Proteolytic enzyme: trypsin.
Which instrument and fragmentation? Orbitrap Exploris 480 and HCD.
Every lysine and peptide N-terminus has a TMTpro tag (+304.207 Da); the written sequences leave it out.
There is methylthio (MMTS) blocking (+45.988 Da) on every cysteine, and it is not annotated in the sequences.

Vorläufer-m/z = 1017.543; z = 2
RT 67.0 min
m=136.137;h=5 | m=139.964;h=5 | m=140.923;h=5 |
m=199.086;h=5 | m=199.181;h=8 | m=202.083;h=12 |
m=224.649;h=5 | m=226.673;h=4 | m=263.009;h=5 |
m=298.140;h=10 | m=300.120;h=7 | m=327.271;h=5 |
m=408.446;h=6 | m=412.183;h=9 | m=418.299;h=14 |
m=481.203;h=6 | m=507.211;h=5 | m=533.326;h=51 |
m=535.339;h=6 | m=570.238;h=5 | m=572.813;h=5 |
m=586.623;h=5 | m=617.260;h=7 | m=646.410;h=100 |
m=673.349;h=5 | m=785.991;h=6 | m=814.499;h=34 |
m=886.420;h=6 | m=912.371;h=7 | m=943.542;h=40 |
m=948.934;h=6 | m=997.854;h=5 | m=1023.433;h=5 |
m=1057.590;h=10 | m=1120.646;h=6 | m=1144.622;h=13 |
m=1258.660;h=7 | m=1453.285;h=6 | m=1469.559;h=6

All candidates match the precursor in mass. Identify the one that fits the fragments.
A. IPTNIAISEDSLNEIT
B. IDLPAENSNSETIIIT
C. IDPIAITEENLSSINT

B

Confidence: secure
Peak annotations: 418.299 -> b1+, 533.326 -> b2+, 646.410 -> b3+, 814.499 -> b5+, 943.542 -> b6+, 1057.590 -> b7+, 1144.622 -> b8+, 1258.660 -> b9+, 202.083 -> NS internal, 298.140 -> PAE internal, 412.183 -> PAEN internal